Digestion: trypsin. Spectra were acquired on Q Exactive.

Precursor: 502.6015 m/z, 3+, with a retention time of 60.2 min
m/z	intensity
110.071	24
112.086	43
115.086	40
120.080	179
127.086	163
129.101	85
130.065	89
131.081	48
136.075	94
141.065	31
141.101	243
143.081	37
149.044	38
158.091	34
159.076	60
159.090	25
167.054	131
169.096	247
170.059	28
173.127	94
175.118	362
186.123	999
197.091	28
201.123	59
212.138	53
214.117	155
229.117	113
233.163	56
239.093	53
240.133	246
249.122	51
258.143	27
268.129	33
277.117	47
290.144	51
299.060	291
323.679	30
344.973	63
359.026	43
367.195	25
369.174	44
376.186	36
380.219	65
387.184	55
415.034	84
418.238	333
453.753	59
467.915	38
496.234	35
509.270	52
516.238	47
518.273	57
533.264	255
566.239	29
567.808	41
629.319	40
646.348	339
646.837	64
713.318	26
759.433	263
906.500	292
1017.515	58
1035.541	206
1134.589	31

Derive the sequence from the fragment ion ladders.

For precursor m/z 502.6015 and charge 3+: neutral mass 1504.783 Da.

y ions, from the C-terminus, starting at water plus a proton (19.018):
y1 175.118: +156.100 = R
y2 290.144: +115.026 = D
y3 418.238: +128.094 = K
y4 533.264: +115.026 = D
y5 646.348: +113.084 = L/I
y6 759.433: +113.085 = L/I
y7 906.500: +147.067 = F
y8 1035.541: +129.041 = E
From the end of the y ladder to the whole peptide (MH+): 470.25 = an open gap

Combined: {470.25}EFLLDKDR. These steps give only the mass of each gap. Any L could be I.

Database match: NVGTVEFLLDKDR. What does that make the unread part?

- NVGTV: calculated 470.249, observed 470.25
Total: 1504.789 Da calculated, 1504.783 Da from the precursor.

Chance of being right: 99%
Annotation:
y1 +R 175.118
y2 +D 290.144
y3 +K 418.238
y4 +D 533.264
y5 +L 646.348
y5++ 323.679
y6 +L 759.433
y6++ 380.219
y7 +F 906.500
y7++ 453.753
y8 +E 1035.541
y8++ 518.273
y9++ +V 567.808
y11++ +GT 646.837
b2 +NV 214.117
y1-NH3 158.091
y4-NH3 516.238
y5-NH3 629.319
y8-H2O++ 509.270
b2-NH3 197.091
a2 186.123
int GT-CO 131.081
int GT-H2O 141.065
int GT 159.076
int TV-CO 173.127
int TV 201.123
int VE 229.117
int VGT-H2O 240.133
int EF-CO 249.122
int VGT 258.143
int EF 277.117
int VEF 376.186
int GTVE 387.184
imm(R-NH3) 112.086
imm(F) 120.080